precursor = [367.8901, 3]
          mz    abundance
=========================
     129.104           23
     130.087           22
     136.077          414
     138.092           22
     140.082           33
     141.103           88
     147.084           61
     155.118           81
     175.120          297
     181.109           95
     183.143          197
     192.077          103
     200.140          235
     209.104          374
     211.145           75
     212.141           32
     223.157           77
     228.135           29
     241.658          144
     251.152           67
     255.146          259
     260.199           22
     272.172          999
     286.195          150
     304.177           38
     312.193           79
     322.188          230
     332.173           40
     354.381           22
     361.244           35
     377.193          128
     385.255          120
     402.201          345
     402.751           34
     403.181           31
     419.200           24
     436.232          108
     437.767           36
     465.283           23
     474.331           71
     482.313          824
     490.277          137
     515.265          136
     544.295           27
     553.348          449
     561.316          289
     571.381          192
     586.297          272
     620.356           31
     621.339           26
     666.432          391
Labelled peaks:
mz,ion
175.120,y1 +R
272.172,y2 +P
385.255,y3 +L
482.313,y4 +P
241.658,y4++
553.348,y5 +A
666.432,y6 +I
437.767,y8++ +AH
228.135,b2 +NL
436.232,b4 +AH
620.356,b6 +IA
255.146,y2-NH3
465.283,y4-NH3
419.200,b4-NH3
200.140,a2
181.109,int. AH-CO
209.104,int. AH
211.145,int. PL
223.157,int. HI-CO
251.152,int. HI
322.188,int. LAH
Proposed sequence: NLAHIAPLPR
P(correct): 0.99
Theoretical neutral mass: 1100.6455 Da
Precursor mass error: +2.7 ppm
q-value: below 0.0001
Source protein: Response regulator (BruAb1_1644, Q57BM0)
Observed mass: 1100.648 Da

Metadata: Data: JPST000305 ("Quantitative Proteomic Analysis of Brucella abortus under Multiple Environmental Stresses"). Species of origin: Brucella abortus. Sample conditions: strain: 104-M; material: cells. Digestion was done with trypsin. The data come from Q Exactive.